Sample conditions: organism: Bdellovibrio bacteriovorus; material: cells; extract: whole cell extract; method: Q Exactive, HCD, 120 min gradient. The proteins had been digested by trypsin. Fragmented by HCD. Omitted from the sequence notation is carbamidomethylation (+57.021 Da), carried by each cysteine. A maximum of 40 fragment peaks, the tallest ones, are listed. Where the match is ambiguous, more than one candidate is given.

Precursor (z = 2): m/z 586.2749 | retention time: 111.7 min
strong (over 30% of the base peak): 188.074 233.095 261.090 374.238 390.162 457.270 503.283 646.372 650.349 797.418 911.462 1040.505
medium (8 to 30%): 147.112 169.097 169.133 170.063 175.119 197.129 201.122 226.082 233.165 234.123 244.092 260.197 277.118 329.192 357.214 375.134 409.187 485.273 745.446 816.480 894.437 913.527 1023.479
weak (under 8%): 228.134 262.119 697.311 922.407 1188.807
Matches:
1) MENFFENLK	99%
Molecular formula: C53H78N12O16S; Mass error: -2.3 ppm; Share of listed intensity explained: 61%; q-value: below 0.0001; From protein: Agmatinase (B9G79_02290, A0A1Z3N4S1); Residues: 73-81; Taxon: Bdellovibrio bacteriovorus
Explained peaks:
| m/z | ion |
|---|---|
| 147.112 | y1 |
| 226.082 | int EN-H2O |
| 228.134 | int NL |
| 233.095 | a2 |
| 234.123 | int NF-CO |
| 244.092 | int EN |
| 260.197 | y2 |
| 261.090 | b2 |
| 262.119 | int NF |
| 277.118 | int FE |
| 357.214 | y3-NH3 |
| 374.238 | y3 |
| 375.134 | b3 |
| 409.187 | int NFF |
| 485.273 | y4-H2O |
| 503.283 | y4 |
| 650.349 | y5 |
| 797.418 | y6 |
| 894.437 | y7-NH3 |
| 911.462 | y7 |
| 1023.479 | y8-NH3 |
| 1040.505 | y8 |